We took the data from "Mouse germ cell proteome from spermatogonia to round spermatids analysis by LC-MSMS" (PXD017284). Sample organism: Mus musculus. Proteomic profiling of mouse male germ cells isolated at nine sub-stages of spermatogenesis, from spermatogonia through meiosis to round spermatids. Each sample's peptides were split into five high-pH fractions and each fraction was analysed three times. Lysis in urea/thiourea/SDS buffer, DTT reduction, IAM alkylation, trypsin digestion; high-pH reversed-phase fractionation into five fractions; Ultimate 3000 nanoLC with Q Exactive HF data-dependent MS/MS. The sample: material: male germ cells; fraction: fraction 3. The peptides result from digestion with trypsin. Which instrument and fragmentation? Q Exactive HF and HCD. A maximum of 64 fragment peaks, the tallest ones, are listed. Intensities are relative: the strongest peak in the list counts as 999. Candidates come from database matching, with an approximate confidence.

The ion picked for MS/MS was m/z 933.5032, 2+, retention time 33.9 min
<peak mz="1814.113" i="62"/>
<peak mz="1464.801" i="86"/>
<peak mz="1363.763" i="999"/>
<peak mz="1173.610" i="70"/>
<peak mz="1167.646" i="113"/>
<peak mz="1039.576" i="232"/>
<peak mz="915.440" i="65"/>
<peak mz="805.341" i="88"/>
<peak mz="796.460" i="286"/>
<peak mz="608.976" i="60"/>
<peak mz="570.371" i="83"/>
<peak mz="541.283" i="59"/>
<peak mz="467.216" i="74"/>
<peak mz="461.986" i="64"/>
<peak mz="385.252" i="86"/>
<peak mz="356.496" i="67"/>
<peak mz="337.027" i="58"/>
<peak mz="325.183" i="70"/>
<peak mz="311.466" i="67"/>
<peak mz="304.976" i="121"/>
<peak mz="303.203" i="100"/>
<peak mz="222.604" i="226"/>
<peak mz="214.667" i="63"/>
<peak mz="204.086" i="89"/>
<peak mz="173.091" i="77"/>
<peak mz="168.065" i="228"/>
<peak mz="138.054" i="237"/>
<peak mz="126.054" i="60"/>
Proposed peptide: GSVSATPVQGSVPEGKPIR 90%
Monoisotopic mass: 1865.0007 Da
Intensity explained: 52%
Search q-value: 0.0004
Protein match: Arf-GAP domain and FG repeat-containing protein 2 (Agfg2, Q80WC7)
Residues whose order the peaks leave open: G1-A5, P7-V8, G10-V12, P13-E14, G15-K16, P17-R19
Ion assignments:
mz,ion
1363.763,y13
796.460,y7
1039.576,y10
1167.646,y11
385.252,y3
1464.801,y14
570.371,y5
173.091,internal AT
325.183,internal PVQ